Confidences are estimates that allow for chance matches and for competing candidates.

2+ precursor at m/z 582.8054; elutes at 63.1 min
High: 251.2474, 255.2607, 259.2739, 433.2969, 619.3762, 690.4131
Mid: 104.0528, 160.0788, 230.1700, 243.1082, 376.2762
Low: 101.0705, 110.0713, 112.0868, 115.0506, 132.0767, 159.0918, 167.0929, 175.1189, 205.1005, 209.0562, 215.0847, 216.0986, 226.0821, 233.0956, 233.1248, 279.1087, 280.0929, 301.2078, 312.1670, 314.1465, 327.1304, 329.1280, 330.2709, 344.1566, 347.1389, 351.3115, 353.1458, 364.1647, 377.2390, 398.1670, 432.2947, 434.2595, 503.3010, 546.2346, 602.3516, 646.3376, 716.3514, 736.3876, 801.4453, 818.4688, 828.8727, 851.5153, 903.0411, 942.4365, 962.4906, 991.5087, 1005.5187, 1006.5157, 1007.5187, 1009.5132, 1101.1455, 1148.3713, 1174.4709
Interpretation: MTNQAWGK[TMT6plex]
Certainty: near certain, 99%
Chemical formula: C48[13C]4H82N13[15N]O14S
Calculated monoisotopic mass: 1163.5960 Da
Precursor error: +0.2 ppm
Intensity explained: 50%
Backbone bonds with an ion: 6 of 7
Protein: Tubulin polymerization-promoting protein family member 3 (MGAL_10B070910, A0A8B6EIH5)
Location: 31-38
Organism: Mytilus galloprovincialis
Fragment annotation: y1+ 376.2762; y2+ 433.2969; y3+ 619.3762; y4+ 690.4131; y5+ 818.4688; b2+ 233.0956; b3+ 347.1389; b5+ 546.2346; y3-NH3+ 602.3516; y5-NH3+ 801.4453; b2-H2O+ 215.0847; b3-H2O+ 329.1280; a2+ 205.1005; internal TN 216.0986; internal NQ 243.1082; internal NQA 314.1465; internal TNQ 344.1566; Imm-Q 101.0705; Imm-M 104.0528; Imm-W 159.0918; intact tag 230.1700

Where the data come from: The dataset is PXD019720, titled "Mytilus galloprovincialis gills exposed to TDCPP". This sample is of Mytilus galloprovincialis origin. Recorded for this sample: run type: fraction series; material: gills; mixed conditions: control, solvent control (acetone) and TDCPP 10 µg/L at 7 and 28 days; extract: high pH reversed-phase peptide fraction; fraction: fraction 5. Enzyme: trypsin. Instrument: LTQ Orbitrap Elite.